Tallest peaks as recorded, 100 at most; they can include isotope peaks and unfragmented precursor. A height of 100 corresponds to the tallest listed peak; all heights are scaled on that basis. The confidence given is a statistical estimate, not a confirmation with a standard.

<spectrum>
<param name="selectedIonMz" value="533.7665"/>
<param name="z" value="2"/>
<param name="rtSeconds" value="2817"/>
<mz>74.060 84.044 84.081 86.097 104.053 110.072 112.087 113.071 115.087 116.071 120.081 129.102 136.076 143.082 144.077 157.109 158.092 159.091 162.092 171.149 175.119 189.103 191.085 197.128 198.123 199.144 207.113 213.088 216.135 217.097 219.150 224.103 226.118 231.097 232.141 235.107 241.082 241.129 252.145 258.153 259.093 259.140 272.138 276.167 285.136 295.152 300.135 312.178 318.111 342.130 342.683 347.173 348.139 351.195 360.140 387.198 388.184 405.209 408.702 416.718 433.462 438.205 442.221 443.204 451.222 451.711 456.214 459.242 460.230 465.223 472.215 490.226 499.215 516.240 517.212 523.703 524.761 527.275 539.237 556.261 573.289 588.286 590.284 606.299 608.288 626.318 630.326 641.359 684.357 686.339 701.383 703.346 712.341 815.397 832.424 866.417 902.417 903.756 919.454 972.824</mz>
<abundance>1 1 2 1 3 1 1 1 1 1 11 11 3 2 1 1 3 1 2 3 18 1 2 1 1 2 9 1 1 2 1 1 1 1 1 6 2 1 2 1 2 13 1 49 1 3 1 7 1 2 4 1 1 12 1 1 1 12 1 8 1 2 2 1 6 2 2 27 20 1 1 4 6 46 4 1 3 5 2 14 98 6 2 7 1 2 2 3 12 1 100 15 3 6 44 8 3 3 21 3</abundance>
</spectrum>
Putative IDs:
1. FSMKNFHR | 99%
Monoisotopic mass: 1065.5178 Da; Explained intensity: 64%; Cleavages seen: 7 of 7; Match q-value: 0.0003; From protein: Integrin-binding sialoprotein (Ibsp, Q61711); Protein's organism: Mus musculus; Precursor neutral mass: 1065.518 Da; Cleavage: one end was not made by the enzyme; Residues whose order the peaks leave open: none
Fragment annotation:
175.119 → y(1)
312.178 → y(2)
459.242 → y(3)
573.289 → y(4)
701.383 → y(5)
351.195 → y(5)(2+)
832.424 → y(6)
416.718 → y(6)(2+)
919.454 → y(7)
460.230 → y(7)(2+)
235.107 → b(2)
608.288 → b(5)
157.109 → y(1)-18
158.092 → y(1)-17
295.152 → y(2)-17
442.221 → y(3)-17
556.261 → y(4)-17
684.357 → y(5)-17
342.683 → y(5)-17(2+)
815.397 → y(6)-17
451.222 → y(7)-18(2+)
217.097 → b(2)-18
348.139 → b(3)-18
207.113 → a(2)
524.761 → precursor-18(2+)
285.136 → internal FH
347.173 → internal SMK
527.275 → internal KNFH
84.081 → K-17 immonium
104.053 → M immonium
110.072 → H immonium
112.087 → R-17 immonium
120.081 → F immonium

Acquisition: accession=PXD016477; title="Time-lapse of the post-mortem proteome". The biological source of the sample is Mus musculus. This study follows the proteome of the mouse mandible (dentary) through post-mortem time to see which cellular pathways persist or change after death. Dentaries from adult male mice kept at 21 °C after death were collected at 1, 3, 6, 24, 96, 168 and 720 h post-mortem, with three or four dentaries per time point, and compared by label-free spectral counting. Sample conditions: strain: CBB6F1; material: mandible (dentary); genotype: wild type; treatment: post-mortem at 21 °C; time: 24 h post-mortem. Proteins were proteolysed with trypsin. Which instrument? Q Exactive.